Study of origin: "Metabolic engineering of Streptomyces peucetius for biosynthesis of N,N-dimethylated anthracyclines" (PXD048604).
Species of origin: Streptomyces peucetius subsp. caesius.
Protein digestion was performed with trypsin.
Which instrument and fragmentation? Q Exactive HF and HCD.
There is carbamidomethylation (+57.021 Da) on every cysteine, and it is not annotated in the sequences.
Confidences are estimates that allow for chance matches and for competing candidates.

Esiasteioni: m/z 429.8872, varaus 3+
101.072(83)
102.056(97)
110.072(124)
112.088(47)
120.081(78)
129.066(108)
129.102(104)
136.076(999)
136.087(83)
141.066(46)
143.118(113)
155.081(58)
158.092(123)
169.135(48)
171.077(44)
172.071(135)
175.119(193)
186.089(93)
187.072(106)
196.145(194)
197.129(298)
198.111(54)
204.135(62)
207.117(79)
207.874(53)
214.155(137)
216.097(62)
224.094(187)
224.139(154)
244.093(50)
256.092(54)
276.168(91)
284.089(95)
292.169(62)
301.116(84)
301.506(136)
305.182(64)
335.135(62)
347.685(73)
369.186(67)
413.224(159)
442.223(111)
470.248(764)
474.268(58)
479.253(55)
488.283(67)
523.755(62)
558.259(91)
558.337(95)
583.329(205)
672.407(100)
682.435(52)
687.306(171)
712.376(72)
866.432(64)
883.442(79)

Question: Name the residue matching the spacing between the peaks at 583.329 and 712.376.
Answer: Gap: 129.047 | Match: glutamate (E) | Residue mass: 129.043

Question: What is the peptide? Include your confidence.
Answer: QLYGNELGHTR (prob. 0.99)

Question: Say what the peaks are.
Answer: 136.076 = immonium Y, 470.248 = y4, 583.329 = y5, 175.119 = y1, 687.306 = b6-H2O, 413.224 = y3, 224.139 = b2-H2O, 214.155 = a2, 172.071 = internal GN, 110.072 = immonium H, 158.092 = y1-NH3, 442.223 = y8^2+, 102.056 = immonium E, 276.168 = y2, 301.116 = internal GNE, 101.072 = a1, 207.117 = y3^2+, 883.442 = y8, 347.685 = y6-H2O^2+, 712.376 = y6, 216.097 = internal NE-CO, 335.135 = internal YGN, 292.169 = y5^2+, 523.755 = y9^2+, 198.111 = y3-H2O^2+, 244.093 = internal NE, 112.088 = immonium R-NH3

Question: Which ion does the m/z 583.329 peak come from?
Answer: m/z 583.329 represents y5, namely the last 5 residues (LGHTR), charge 1+.

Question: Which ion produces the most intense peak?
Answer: The signal at m/z 136.076 corresponds to immonium Y, namely the immonium ion of tyrosine.

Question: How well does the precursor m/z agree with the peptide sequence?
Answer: Error +2.3 ppm vs. calculated m/z 429.8862.